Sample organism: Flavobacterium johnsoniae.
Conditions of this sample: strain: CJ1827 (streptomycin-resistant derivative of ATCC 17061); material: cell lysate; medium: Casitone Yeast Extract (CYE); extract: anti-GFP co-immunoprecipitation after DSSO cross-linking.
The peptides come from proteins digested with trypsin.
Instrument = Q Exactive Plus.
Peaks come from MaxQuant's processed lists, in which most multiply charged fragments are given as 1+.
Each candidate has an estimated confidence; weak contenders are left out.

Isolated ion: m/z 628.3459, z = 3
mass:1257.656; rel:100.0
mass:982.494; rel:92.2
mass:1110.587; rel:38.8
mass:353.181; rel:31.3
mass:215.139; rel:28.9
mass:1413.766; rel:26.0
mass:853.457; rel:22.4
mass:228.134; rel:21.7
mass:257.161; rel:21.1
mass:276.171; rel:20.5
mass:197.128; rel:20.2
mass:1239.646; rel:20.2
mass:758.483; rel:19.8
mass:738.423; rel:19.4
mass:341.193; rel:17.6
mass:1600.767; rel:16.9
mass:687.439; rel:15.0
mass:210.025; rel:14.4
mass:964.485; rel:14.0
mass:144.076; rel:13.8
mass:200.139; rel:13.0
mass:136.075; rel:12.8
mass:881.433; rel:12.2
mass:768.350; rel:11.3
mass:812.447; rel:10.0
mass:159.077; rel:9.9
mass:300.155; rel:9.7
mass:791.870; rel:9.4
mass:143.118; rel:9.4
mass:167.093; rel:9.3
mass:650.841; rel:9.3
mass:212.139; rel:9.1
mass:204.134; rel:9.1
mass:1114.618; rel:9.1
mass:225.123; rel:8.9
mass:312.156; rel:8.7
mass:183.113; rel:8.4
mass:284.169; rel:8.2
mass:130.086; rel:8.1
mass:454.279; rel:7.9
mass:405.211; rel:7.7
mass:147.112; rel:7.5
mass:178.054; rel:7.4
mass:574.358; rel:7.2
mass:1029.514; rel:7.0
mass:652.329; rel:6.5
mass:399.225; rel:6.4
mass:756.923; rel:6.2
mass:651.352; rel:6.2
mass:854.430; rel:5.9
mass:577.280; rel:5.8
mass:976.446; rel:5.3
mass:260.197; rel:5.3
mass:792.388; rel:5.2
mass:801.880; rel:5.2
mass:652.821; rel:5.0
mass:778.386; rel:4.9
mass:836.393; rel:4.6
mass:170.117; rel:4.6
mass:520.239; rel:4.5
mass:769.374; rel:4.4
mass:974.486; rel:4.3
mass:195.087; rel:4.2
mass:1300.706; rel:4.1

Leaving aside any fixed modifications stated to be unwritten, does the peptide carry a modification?
Yes. Reportable: carbamidomethylation on E6.

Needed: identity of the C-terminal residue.
K = lysine.

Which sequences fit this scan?
EIQVIE(cam)NNQALADKLK
Posterior probability: 90%

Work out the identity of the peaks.
130.086: y1-NH3
147.112: y1
215.139: a2
225.123: b2-H2O
260.197: y2
300.155: internal-LAD
353.181: b3-H2O
399.225: internal-VIE(cam)
574.358: y5
650.841: y11++
687.439: y6
756.923: y13++
758.483: y7
812.447: y14-NH3++
1114.618: y10
1300.706: y11
1413.766: y12

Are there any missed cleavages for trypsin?
Yes, 1; the enzyme did not cut after K14.

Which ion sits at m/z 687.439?
The peak at m/z 687.439 belongs to y6, i.e. the last 6 residues (LADKLK), charge 1+.

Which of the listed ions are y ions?
y1, y2, y5, y6, y7, y10, y11, y12 and y13.

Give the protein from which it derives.
Dipeptidyl-peptidase-4 (SAMN05444388_101522, A0A1M5GQZ5), residues 450 to 465.